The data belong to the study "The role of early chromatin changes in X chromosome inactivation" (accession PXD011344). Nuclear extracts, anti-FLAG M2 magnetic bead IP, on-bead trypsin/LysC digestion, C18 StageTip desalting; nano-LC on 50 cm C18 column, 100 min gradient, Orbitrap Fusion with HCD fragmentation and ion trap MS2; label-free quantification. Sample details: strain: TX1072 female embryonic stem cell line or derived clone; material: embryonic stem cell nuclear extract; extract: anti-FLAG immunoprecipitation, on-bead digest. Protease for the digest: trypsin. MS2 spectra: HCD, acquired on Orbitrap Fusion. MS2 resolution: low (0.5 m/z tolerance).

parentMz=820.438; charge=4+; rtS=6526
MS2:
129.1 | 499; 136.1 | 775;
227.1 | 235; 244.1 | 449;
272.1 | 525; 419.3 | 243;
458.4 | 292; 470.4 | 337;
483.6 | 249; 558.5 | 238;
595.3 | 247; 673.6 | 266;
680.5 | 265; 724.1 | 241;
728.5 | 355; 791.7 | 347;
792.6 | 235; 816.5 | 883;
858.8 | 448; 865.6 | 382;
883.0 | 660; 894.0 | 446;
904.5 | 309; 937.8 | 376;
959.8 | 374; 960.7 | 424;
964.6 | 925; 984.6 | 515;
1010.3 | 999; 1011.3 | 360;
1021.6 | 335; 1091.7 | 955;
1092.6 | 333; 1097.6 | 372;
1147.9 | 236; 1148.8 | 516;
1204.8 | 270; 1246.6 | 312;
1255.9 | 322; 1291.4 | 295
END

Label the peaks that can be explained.
458.4	y4
595.3	y5
419.3	y7++
558.5	y9++
1246.6	y10
680.5	y11++
858.8	y14++
894.0	y15++
959.8	y16++
1010.3	y17++
1091.7	y18++
1147.9	y19++
1204.8	y20++
244.1	b2
470.4	b4
984.6	b9
1097.6	b10
904.5	b16++
960.7	b17++
227.1	b2-NH3
136.1	imm. Y

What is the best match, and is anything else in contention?
KDLITQATLLYTMADKIIMYDQNHLLGR
Reliability: 0.99

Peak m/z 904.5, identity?
Peak at m/z 904.5, assigned b16++: the first 16 residues (KDLITQATLLYTMADK), charge 2+.

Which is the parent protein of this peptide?
RNA polymerase-associated protein CTR9 homolog (Ctr9, Q62018), residues 107 to 134.

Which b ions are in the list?
b2, b4, b9, b10, b16 and b17.

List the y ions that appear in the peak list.
y4, y5, y7, y9, y10, y11, y14, y15, y16, y17, y18, y19 and y20.